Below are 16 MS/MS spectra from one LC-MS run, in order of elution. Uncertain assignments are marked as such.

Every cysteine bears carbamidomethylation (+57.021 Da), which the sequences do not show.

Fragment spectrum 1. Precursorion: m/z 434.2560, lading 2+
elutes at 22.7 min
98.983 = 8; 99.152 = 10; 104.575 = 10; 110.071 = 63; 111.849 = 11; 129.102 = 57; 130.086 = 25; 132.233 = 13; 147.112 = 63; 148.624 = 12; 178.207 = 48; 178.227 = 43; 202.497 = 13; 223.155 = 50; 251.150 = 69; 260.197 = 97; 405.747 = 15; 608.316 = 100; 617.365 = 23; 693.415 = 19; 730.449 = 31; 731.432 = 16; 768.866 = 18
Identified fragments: [(110.071, "imm. H"), (129.102, "y1-H2O"), (130.086, "y1-NH3"), (147.112, "y1"), (223.155, "a2"), (251.150, "b2"), (260.197, "y2"), (608.316, "b6"), (617.365, "y6"), (730.449, "y7")]
Top hit: HIAQTGLK
Reliability: moderate
Observed mass: 866.497 Da

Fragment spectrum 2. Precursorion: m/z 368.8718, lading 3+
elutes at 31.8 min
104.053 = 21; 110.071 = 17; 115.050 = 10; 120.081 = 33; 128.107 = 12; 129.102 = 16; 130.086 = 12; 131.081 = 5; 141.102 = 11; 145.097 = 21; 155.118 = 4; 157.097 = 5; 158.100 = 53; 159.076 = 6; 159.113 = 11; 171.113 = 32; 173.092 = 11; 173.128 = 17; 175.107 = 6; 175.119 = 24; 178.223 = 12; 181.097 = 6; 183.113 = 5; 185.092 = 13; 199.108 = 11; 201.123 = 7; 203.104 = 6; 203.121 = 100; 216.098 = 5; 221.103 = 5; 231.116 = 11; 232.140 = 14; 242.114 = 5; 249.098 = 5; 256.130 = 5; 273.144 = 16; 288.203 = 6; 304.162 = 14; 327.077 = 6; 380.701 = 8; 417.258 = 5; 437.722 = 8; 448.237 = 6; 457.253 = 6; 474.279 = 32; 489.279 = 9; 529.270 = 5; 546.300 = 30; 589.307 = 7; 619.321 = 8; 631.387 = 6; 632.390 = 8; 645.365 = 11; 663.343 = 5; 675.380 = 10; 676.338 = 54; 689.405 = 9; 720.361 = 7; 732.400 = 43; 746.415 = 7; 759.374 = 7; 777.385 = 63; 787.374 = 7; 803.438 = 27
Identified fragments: [(173.128, "a2"), (175.119, "y1"), (183.113, "b2-H2O"), (201.123, "b2"), (304.162, "y2"), (529.270, "y3-NH3"), (546.300, "y3"), (645.365, "y4"), (732.400, "y5"), (803.438, "y6")]
Top hit: VTTASVK[GG]ER
Reliability: very strong
Bond coverage: 7 of 8
Protein: Stalled ribosome sensor GCN1 (GCN1, Q92616)
Organism: Homo sapiens
Observed mass: 1103.594 Da
Residues the ladder does not order: V1-T2

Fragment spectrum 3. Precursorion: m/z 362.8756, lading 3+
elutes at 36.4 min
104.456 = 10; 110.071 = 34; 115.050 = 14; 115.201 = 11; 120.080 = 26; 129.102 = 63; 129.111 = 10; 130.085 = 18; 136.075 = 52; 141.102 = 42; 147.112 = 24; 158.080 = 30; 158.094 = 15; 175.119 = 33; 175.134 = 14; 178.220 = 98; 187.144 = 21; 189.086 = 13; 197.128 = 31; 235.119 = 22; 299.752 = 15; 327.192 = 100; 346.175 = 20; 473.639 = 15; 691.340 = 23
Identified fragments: -
Top hit: unknown
Observed mass: 1085.605 Da

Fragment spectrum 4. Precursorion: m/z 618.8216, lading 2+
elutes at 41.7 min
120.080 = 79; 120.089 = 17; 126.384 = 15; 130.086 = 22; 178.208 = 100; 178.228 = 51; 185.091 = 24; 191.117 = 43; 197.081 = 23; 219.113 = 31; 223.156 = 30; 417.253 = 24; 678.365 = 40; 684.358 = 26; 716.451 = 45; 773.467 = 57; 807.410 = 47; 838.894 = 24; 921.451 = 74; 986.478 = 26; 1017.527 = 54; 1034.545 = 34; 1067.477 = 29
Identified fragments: [(120.080, "imm. F"), (185.091, "b2-H2O"), (678.365, "y4"), (807.410, "y5"), (921.451, "y6"), (1017.527, "y7-NH3"), (1034.545, "y7")]
Top hit: TTLNEFK[GG]NR
Reliability: strong
Bond coverage: 4 of 8
Protein: Serine/threonine-protein kinase RIO3 (RIOK3, O14730)
Organism: Homo sapiens
Observed mass: 1235.629 Da
Residues the ladder does not order: F6-R9

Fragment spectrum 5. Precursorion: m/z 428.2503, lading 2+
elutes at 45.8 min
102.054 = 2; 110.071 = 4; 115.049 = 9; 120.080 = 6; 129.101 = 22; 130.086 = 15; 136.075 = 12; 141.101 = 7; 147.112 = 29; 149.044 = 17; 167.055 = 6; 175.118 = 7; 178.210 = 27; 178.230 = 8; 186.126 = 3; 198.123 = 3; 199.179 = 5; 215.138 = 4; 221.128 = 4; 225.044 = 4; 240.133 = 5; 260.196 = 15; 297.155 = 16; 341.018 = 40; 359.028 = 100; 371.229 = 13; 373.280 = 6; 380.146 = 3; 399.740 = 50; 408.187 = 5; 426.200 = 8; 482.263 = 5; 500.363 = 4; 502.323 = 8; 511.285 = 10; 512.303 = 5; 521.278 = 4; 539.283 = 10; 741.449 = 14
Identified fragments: [(102.054, "imm. E"), (129.101, "y1-H2O"), (130.086, "y1-NH3"), (147.112, "y1"), (260.196, "y2"), (371.229, "y7 2+"), (373.280, "y3"), (502.323, "y4"), (741.449, "y7")]
Top hit: NPAAELIK
Reliability: strong
Bond coverage: 5 of 7
Protein: Krueppel-like factor 15 (KLF15, Q9UIH9)
Organism: Homo sapiens
Observed mass: 854.486 Da
Residues the ladder does not order: P2-A4

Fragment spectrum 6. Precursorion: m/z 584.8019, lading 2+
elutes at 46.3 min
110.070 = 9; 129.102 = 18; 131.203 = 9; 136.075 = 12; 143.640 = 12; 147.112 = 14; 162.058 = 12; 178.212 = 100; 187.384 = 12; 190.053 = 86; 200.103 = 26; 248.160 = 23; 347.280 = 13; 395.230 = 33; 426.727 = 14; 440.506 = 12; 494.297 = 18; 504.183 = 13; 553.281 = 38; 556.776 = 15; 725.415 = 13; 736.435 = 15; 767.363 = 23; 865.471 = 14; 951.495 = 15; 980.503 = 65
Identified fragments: -
Top hit: unidentified
Observed mass: 1167.589 Da

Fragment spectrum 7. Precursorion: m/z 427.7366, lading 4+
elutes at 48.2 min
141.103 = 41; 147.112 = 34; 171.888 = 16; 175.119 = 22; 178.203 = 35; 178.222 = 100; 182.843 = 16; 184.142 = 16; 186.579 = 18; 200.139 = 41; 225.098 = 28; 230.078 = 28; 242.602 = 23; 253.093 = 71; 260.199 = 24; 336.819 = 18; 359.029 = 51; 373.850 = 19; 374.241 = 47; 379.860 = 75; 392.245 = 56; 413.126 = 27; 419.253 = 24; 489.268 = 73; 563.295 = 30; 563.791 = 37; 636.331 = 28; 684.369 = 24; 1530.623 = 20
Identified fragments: -
Top hit: no confident match
Observed mass: 1706.917 Da

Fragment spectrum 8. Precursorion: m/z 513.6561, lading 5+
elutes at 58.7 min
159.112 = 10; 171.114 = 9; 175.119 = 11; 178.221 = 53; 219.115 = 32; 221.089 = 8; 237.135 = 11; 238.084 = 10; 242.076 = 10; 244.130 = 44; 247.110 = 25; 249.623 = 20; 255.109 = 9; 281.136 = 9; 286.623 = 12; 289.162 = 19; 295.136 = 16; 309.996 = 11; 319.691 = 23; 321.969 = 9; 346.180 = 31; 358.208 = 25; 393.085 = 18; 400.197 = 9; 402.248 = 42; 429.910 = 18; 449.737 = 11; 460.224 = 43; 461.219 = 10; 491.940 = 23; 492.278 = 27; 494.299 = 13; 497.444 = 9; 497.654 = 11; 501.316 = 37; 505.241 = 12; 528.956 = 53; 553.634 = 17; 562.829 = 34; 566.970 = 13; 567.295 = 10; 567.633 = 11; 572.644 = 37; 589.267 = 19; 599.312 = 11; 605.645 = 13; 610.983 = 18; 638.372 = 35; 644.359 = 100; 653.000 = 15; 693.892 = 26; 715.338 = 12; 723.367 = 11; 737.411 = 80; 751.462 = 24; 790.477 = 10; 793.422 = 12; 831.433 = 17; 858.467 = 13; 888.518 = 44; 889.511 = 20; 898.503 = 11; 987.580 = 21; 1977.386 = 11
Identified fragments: -
Top hit: unidentified
Observed mass: 2563.244 Da

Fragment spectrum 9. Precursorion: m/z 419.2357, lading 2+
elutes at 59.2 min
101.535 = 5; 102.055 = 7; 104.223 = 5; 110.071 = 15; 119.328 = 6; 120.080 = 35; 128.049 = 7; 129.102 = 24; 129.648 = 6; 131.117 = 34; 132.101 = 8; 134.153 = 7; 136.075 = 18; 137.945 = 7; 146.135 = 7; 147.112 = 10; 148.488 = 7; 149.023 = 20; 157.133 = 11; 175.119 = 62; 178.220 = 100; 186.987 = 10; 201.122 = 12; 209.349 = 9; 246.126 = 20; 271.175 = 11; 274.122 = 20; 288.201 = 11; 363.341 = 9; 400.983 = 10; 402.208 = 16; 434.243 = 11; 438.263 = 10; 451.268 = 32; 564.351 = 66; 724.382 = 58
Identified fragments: -
Top hit: none found
Observed mass: 836.457 Da

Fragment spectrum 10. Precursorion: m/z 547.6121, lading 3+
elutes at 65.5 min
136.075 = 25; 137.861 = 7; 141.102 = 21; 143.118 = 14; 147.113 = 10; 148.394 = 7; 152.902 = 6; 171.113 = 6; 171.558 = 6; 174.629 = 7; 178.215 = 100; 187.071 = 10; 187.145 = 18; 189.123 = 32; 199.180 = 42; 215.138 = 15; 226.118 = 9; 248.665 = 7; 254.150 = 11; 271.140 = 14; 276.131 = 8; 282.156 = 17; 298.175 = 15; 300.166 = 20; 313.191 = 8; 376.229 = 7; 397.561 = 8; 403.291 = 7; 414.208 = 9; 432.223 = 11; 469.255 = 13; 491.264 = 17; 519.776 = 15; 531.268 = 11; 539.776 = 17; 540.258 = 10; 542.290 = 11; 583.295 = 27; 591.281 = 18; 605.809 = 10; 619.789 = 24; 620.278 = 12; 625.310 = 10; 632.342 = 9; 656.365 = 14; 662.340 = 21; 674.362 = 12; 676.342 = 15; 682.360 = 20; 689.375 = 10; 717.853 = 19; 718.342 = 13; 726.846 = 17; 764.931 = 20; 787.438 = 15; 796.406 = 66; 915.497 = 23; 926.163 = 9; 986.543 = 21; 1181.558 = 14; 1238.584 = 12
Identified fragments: -
Top hit: no confident match
Observed mass: 1639.814 Da

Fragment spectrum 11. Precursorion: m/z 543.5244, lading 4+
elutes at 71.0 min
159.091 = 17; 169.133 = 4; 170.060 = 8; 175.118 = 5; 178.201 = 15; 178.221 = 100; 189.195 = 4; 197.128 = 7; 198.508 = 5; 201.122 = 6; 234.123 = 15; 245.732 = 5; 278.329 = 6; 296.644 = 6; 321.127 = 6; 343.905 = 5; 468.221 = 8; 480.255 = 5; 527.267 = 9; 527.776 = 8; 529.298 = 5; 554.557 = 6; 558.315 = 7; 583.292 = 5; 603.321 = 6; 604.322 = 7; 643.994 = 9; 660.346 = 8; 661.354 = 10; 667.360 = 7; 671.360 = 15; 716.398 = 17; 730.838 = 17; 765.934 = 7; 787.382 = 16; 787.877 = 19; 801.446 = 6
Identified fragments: -
Top hit: unassigned
Observed mass: 2170.068 Da

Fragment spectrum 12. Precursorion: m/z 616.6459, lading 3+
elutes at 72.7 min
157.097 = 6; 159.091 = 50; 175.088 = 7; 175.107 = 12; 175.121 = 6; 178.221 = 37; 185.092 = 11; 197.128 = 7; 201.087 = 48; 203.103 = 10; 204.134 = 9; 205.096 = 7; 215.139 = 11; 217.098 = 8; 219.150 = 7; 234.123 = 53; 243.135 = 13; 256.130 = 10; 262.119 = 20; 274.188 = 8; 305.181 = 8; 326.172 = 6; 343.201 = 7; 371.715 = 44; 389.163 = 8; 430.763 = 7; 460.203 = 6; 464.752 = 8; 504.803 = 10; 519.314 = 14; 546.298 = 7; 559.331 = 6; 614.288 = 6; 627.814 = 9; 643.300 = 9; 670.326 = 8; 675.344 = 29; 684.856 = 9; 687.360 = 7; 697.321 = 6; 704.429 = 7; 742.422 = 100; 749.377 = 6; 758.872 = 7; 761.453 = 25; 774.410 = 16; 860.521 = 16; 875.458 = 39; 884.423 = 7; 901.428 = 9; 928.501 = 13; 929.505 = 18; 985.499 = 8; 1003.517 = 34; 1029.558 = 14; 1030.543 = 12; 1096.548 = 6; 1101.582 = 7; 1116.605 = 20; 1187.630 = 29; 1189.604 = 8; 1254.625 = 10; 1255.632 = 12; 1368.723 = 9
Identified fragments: -
Top hit: unknown
Observed mass: 1846.916 Da

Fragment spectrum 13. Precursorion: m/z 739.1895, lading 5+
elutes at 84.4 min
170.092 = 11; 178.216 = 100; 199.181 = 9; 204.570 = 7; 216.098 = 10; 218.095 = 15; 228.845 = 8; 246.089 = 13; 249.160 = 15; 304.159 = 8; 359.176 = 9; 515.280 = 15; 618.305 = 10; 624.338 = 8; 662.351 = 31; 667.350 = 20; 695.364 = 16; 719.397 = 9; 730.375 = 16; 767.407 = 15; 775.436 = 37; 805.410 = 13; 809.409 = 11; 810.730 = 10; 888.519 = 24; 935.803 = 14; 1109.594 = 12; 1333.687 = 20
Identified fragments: [(218.095, "a2"), (246.089, "b2"), (359.176, "b3"), (662.351, "y6"), (775.436, "y7"), (888.519, "y8"), (1333.687, "y23-NH3 2+")]
Top hit: NMLEAVHTIHQHGIVHSDLK[GG]PANFLIVDGMLK
Reliability: weak
Observed mass: 3690.911 Da

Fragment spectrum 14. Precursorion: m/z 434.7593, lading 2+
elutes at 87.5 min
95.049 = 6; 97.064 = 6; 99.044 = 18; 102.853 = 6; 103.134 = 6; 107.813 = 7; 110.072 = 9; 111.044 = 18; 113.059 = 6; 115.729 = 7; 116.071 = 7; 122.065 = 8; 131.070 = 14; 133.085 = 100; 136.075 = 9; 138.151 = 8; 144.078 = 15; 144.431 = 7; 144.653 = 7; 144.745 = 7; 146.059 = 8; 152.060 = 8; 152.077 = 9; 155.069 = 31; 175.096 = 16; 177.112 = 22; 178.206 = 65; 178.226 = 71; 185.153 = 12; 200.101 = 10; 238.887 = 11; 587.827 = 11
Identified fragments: -
Top hit: not identified
Observed mass: 867.504 Da

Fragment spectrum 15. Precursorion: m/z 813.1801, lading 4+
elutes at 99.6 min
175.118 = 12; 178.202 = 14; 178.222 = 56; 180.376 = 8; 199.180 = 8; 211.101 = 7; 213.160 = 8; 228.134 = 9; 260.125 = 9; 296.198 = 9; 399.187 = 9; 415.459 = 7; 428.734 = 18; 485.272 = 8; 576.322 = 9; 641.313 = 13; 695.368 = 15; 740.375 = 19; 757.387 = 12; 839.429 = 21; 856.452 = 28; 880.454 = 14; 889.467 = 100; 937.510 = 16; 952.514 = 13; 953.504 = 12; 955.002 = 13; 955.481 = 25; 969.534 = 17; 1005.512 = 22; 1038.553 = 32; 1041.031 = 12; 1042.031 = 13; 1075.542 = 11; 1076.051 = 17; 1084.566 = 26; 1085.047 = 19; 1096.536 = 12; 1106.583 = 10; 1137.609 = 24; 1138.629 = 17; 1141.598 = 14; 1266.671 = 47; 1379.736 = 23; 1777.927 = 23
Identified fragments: -
Top hit: no reliable match
Observed mass: 3248.691 Da

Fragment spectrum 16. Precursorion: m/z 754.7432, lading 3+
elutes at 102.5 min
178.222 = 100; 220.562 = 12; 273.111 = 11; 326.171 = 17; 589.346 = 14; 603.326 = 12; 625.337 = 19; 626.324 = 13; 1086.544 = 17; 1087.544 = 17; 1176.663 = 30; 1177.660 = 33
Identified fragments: [(326.171, "internal-PLD"), (625.337, "y5"), (1086.544, "b9"), (1087.544, "b9 isotope"), (1176.663, "y10"), (1177.660, "y10 isotope")]
Top hit: DVK[GG]WSSVAVPLDLLVSTYR
Reliability: weak
Observed mass: 2261.208 Da

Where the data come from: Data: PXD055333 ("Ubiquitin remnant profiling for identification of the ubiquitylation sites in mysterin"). Sampled organism(s): Homo sapiens. Sample details: strain: HEK293T; material: cells; genotype: mysterin RING finger mutant (H4014N) overexpression; extract: K-ε-GG ubiquitin remnant peptide enrichment. Enzymatic digestion was performed using trypsin. These are HCD spectra acquired on Orbitrap Fusion Lumos.